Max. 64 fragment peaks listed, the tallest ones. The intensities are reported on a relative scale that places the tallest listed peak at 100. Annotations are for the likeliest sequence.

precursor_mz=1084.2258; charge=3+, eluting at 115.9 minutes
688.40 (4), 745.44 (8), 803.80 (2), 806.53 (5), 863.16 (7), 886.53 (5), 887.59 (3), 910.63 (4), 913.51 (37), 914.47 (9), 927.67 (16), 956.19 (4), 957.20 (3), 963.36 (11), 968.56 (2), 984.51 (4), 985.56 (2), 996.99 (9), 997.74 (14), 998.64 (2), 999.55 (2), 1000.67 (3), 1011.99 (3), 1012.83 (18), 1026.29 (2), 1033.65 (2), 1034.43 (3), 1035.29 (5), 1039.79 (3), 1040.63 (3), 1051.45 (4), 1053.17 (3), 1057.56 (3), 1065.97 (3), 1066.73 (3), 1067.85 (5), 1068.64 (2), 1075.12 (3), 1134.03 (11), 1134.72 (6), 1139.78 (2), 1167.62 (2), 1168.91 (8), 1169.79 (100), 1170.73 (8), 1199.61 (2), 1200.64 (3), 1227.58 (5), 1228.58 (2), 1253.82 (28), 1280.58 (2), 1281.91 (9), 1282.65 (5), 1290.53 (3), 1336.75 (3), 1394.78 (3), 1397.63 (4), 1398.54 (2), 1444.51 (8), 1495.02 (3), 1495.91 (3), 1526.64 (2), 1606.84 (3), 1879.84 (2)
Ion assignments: 688.40 y6; 745.44 y7; 806.53 b9 2+; 863.16 b10 2+; 913.51 y9; 914.47 y9 isotope; 927.67 b11 2+; 956.19 b12 2+; 984.51 y10; 985.56 y10 isotope; 1012.83 b13 2+; 1134.03 b15 2+; 1169.79 b16 2+; 1227.58 y12; 1228.58 y12 isotope; 1253.82 b18 2+; 1281.91 b19 2+; 1397.63 y14; 1398.54 y14 isotope; 1444.51 b22 2+; 1526.64 y15
ID: [TMTpro]-K[TMTpro]ESLESEAELEGLQDAPAGPQVSEE (confidence 0.99)
PTMs: a TMTpro tag on the N-terminus and a TMTpro tag on K1; Calculated monoisotopic mass: 3249.6386 Da; Source protein: Ankyrin repeat and MYND domain-containing protein 2 (ANKMY2, Q8IV38); Location: 417-441; Protein's organism: Homo sapiens; Precursor neutral mass: 3249.656 Da; Order not shown by the fragments: K1-E9, Q14-D15, P17-A18, P20-V22, S23-E25

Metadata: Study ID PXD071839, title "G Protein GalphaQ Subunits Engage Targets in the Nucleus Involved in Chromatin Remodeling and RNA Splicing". This sample is of Homo sapiens origin. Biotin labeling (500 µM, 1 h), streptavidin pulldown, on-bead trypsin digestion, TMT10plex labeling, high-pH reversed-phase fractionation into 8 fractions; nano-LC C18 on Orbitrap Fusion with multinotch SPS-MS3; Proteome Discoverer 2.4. Recorded for this sample: strain: HEK293A; material: cells; extract: streptavidin pulldown of biotinylated proteins; multiplexed conditions: Galphaq(Q209L)-TurboID, Galphaq(wild type)-TurboID, TurboID-CaaX control. The enzyme used for digestion was trypsin. MS2 spectra: CID, acquired on Orbitrap Fusion. Fragment tolerance: 0.5 m/z.